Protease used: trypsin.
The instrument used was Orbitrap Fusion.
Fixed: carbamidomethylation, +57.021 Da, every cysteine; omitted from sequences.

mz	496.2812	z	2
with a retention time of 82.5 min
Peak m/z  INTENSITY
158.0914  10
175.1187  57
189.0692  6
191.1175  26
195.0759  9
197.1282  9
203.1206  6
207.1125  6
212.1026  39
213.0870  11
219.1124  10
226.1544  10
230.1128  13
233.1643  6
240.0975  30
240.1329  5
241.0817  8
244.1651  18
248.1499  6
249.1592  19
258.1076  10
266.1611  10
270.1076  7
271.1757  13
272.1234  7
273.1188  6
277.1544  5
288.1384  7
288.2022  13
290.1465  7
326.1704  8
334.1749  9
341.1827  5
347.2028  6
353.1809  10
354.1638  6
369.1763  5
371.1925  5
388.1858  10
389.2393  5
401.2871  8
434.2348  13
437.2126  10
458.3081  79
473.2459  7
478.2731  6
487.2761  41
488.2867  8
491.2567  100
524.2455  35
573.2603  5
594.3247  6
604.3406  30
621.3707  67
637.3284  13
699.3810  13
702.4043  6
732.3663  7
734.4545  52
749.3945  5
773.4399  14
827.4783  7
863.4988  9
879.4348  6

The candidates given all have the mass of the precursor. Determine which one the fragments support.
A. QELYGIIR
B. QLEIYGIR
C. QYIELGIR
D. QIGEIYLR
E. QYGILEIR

A, peptide QELYGIIR. b and y ions that find a matching peak: 9 for A, 5 for B, 4 for C, 4 for D and 3 for E.

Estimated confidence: 0.99
Interpreted peaks: 175.1187 [y1], 288.2022 [y2], 401.2871 [y3], 458.3081 [y4], 621.3707 [y5], 734.4545 [y6], 863.4988 [y7], 258.1076 [b2], 371.1925 [b3], 158.0914 [y1-NH3], 271.1757 [y2-NH3], 604.3406 [y5-NH3], 240.0975 [b2-H2O], 241.0817 [b2-NH3], 353.1809 [b3-H2O], 354.1638 [b3-NH3], 573.2603 [b5-H2O], 230.1128 [a2], 487.2761 [parent-H2O++], 249.1592 [LY-CO internal], 277.1544 [LY internal], 334.1749 [LYG internal]